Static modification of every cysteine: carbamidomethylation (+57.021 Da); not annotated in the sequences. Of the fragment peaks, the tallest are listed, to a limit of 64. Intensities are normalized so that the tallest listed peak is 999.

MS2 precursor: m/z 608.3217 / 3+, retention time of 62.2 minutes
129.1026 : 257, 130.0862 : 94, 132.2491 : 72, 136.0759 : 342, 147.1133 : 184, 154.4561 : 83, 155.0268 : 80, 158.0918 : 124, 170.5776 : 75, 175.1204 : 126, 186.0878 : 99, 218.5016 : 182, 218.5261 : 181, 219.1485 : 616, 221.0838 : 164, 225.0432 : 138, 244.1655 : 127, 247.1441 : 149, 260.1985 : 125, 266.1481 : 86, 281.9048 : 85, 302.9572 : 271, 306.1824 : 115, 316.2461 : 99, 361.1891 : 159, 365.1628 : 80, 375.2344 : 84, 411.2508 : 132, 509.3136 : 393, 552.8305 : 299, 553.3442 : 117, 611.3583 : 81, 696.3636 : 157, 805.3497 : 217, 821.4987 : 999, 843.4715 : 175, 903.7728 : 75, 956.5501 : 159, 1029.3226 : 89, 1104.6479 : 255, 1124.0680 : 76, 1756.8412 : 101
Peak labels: {"y1 +R": 175.1204, "y3 +LS": 375.2344, "y5 +HV": 611.3583, "y5^2+": 306.1824, "y7 +PL": 821.4987, "y7^2+": 411.2508, "y10 +PSV": 1104.6479, "y10^2+": 552.8305, "y13^2+ +GDD": 696.3636, "b2 +VF": 247.1441, "b3 +N": 361.1891, "y1-NH3": 158.0918, "a2": 219.1485, "int NA": 186.0878}
Candidate peptides: {"VFNAGDDPSVPLHVLSR": "almost certain, 99%"}
Molecular formula: C81H127N23O25; Calculated monoisotopic mass: 1821.9373 Da; Precursor mass error: +3.2 ppm; Matched intensity: 45%; Cleavages seen: 8 of 16; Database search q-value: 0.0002; Organism: Homo sapiens; Residues the ladder does not order: V1-F2, G5-D7, P8-V10, P11-L12, H13-V14, L15-S16

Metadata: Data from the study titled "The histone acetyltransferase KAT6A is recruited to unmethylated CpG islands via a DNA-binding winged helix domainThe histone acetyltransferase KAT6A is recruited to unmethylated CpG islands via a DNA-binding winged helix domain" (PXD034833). The sample under study is from Homo sapiens. Recorded for this sample: strain: HEK293; material: cells; extract: FLAG immunoprecipitation. The protease here was trypsin. Instrument: Q Exactive HF (fragmentation by HCD).